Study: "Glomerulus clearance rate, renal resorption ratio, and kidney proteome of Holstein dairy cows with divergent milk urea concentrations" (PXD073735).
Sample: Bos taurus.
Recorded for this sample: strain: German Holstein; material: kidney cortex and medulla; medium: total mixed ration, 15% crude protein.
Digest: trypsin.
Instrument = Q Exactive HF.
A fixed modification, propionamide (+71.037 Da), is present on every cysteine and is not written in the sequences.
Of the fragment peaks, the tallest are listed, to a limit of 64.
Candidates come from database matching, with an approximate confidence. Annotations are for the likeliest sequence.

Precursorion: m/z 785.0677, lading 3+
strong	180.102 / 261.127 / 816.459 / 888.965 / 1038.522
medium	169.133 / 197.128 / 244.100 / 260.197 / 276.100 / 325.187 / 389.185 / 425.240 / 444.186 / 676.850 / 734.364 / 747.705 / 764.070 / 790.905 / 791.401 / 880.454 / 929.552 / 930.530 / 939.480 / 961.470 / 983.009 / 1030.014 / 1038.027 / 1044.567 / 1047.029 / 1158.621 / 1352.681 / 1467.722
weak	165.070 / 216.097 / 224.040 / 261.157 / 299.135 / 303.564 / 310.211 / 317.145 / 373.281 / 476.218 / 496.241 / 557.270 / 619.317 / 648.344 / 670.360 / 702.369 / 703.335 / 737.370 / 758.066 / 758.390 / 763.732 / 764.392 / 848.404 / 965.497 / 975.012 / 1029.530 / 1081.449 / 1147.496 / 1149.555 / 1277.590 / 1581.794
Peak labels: {"260.197": "y2 +LK", "373.281": "y3 +L", "816.459": "y6 +PW[Dioxidation]Q", "929.552": "y7 +L", "1044.567": "y8 +D", "1158.621": "y9 +N", "648.344": "y10++ +H", "1352.681": "y11 +G", "676.850": "y11++", "1467.722": "y12 +D", "734.364": "y12++", "790.905": "y13++ +I", "888.965": "y15++ +PV", "939.480": "y16++ +T", "983.009": "y17++ +S", "1047.029": "y18++ +Q", "261.127": "b2 +LM[Oxidation]", "389.185": "b3 +Q", "476.218": "b4 +S", "880.454": "y15-NH3++", "1038.027": "y18-H2O++", "1038.522": "y18-NH3++", "197.128": "b2-CH4SO", "325.187": "b3-CH4SO", "763.732": "prec-CH4SO+++", "216.097": "QS internal", "276.100": "M[Oxidation]Q internal", "299.135": "QST-H2O internal", "310.211": "PVI internal", "317.145": "QST internal", "425.240": "PVID internal", "444.186": "PW[Dioxidation]Q internal", "557.270": "LPW[Dioxidation]Q internal", "619.317": "PVIDGH internal", "670.360": "PW[Dioxidation]QLL internal", "764.070": "prec-CH4SO+++ M+1", "791.401": "y13++ M+1"}
Top candidate: LM[Oxidation]QSTPVIDGHNDLPW[Dioxidation]QLLK
ID confidence: probable
Calculated mass: 2352.1784 Da; Error: +1.2 ppm; Explained intensity: 62%; Bonds covered: 14 of 19; Protein match: Dipeptidase 1 (DPEP1, Q3SZM7); Neutral mass: 2352.181 Da; Residues the ladder does not order: L1-M2, P6-V7, P15-Q17, L19-K20